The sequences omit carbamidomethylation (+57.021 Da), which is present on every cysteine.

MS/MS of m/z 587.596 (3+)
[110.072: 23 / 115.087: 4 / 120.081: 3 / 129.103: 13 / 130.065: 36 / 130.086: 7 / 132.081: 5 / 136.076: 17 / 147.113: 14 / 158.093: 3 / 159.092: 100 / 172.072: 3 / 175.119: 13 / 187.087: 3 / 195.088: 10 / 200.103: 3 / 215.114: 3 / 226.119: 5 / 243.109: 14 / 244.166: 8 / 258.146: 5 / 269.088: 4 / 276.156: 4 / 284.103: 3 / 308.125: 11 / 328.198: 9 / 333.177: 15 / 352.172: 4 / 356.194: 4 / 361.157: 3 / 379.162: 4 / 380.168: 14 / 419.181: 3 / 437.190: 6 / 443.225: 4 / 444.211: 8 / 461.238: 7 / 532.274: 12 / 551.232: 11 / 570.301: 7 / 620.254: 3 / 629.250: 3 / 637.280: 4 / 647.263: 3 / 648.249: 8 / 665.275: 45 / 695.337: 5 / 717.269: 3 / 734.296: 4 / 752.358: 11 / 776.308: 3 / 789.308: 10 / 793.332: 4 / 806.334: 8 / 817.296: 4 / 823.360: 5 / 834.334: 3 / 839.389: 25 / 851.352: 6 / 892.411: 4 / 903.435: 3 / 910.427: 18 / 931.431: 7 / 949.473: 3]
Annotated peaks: 110.072 imm H, 129.103 y1-H2O, 130.086 y1-NH3, 136.076 imm Y, 147.113 y1, 159.092 imm W, 172.072 GN internal, 195.088 b2, 200.103 AQ internal, 243.109 AGN internal, 258.146 y2-H2O, 276.156 y2, 308.125 SGY internal, 333.177 y3, 352.172 a5, 379.162 ASGY internal, 380.168 b5, 419.181 b6-H2O, 437.190 b6, 443.225 y4-H2O, 444.211 y4-NH3, 461.238 y4, 532.274 y5, 551.232 b7, 637.280 a8, 647.263 b8-H2O, 648.249 b8-NH3, 665.275 b8, 695.337 y6, 752.358 y7, 823.360 a9, 834.334 b9-NH3, 839.389 y8, 851.352 b9, 892.411 y9-H2O, 910.427 y9
Possible sequences:
  HGGGAGNNWASGYAQGEK (0.99)
Modifications: none | Chemical formula: C74H105N25O26 | Explained intensity: 73% | Measured neutral mass: 1759.766 Da | Order not fixed by the main ion series: H1-G2, G3-A5

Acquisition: The study's record names Spodoptera frugiperda and Trichoplusia ni. Conditions of this sample: strain: Sf21; material: cells; extract: tryptic peptides, high pH reversed-phase prefractionated; method: MaxQuant Andromeda peak list, HCD FTMS. Protein digestion was performed with trypsin. Multiply charged fragments may be listed at their singly charged m/z, since the data were charge-deconvoluted.